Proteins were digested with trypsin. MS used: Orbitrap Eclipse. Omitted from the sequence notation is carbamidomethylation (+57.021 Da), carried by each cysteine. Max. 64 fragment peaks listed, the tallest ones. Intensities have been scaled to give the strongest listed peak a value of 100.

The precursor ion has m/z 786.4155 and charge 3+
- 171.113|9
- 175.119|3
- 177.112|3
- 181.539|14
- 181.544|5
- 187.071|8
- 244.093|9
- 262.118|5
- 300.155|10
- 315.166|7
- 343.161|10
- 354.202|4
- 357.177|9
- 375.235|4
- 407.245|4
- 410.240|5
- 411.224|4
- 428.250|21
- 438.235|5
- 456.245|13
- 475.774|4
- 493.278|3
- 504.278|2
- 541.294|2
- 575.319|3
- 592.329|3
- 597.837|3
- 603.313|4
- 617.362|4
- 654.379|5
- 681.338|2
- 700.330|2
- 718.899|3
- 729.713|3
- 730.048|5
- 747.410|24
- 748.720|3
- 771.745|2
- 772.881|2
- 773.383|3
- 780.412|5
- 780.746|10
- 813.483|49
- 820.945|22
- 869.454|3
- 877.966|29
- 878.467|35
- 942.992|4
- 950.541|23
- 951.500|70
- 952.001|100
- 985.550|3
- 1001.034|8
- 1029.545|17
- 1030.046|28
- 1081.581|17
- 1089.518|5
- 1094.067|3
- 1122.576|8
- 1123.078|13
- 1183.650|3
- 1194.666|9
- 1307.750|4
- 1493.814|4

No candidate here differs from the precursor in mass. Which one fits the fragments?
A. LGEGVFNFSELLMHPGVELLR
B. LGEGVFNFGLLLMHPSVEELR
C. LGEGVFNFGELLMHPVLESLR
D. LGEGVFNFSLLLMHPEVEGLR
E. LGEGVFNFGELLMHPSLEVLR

C - LGEGVFNFGELLMHPVLESLR. Compare the matched b and y ions: 15 for A, 16 for B, 30 for C, 15 for D and 27 for E.

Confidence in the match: near certain
Assignments: 171.113 is b2, 175.119 is y1, 187.071 is internal GE, 244.093 is internal GEG, 262.118 is internal FN, 300.155 is b3, 343.161 is internal GEGV, 357.177 is b4, 375.235 is y3, 407.245 is y7 2+, 428.250 is a5, 438.235 is b5-H2O, 456.245 is b5, 475.774 is y8 2+, 504.278 is y4, 541.294 is y9 2+, 575.319 is a6, 597.837 is y10 2+, 603.313 is b6, 617.362 is y5, 654.379 is y11 2+, 700.330 is b7-NH3, 718.899 is y12 2+, 729.713 is y19 3+, 730.048 is y19 3+ isotope, 747.410 is y13 2+, 748.720 is y20 3+, 772.881 is b14 2+, 773.383 is b14 2+ isotope, 780.412 is p-H2O 3+, 780.746 is p-NH3 3+, 813.483 is y7, 820.945 is y14 2+, 869.454 is y15-NH3 2+, 877.966 is y15 2+, 878.467 is y15 2+ isotope, 942.992 is y16-NH3 2+, 950.541 is y8, 951.500 is y16 2+, 952.001 is y16 2+ isotope, 1001.034 is y17 2+, 1029.545 is y18 2+, 1030.046 is y18 2+ isotope, 1081.581 is y9, 1094.067 is y19 2+, 1122.576 is y20 2+, 1123.078 is y20 2+ isotope, 1194.666 is y10, 1307.750 is y11, 1493.814 is y13